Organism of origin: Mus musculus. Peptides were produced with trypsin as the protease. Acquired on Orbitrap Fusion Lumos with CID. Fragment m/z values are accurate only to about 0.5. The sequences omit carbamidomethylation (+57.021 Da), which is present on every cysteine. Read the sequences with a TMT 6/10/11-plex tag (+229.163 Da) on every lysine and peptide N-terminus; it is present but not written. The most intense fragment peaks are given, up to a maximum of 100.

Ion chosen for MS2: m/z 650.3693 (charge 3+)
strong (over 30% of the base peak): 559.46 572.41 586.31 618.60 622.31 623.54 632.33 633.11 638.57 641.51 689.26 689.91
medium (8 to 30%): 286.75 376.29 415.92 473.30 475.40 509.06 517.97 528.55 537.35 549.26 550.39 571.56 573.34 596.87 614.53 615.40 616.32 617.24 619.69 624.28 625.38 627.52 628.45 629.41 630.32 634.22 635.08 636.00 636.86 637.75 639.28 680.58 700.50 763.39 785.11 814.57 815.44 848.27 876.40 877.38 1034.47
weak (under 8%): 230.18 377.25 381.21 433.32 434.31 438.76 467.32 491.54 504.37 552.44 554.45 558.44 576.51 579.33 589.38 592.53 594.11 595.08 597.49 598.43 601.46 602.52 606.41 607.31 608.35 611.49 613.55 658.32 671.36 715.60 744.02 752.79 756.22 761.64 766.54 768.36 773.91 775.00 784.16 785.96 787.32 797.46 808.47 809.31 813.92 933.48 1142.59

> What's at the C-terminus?
Lysine, written K.

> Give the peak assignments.
m/z 572.41: y(3)
m/z 689.26: b(10)(2+)
m/z 622.31: a(3)
m/z 632.33: b(3)-H2O
m/z 559.46: b(8)-H2O(2+)
m/z 376.29: y(1)
m/z 680.58: b(10)-H2O(2+)
m/z 573.34: y(3) iso1
m/z 814.57: y(5)
m/z 537.35: y(8)(2+)
m/z 876.40: b(5)
m/z 763.39: b(4)
m/z 815.44: y(5) iso1
m/z 700.50: y(4)
m/z 286.75: y(3)(2+)
m/z 517.97: b(7)(2+)
m/z 509.06: y(7)(2+) or b(7)-H2O(2+)
m/z 1034.47: b(7)
m/z 475.40: y(2)
m/z 877.38: b(5) iso1
m/z 594.11: y(9)(2+)
m/z 377.25: y(1) iso1
m/z 467.32: b(6)(2+)
m/z 797.46: y(5)-NH3
m/z 933.48: b(6)

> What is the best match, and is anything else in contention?
CPYIIGTTNQPVK (prob. 0.99)

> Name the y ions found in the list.
y1, y2, y3, y4, y5, y8 and y9.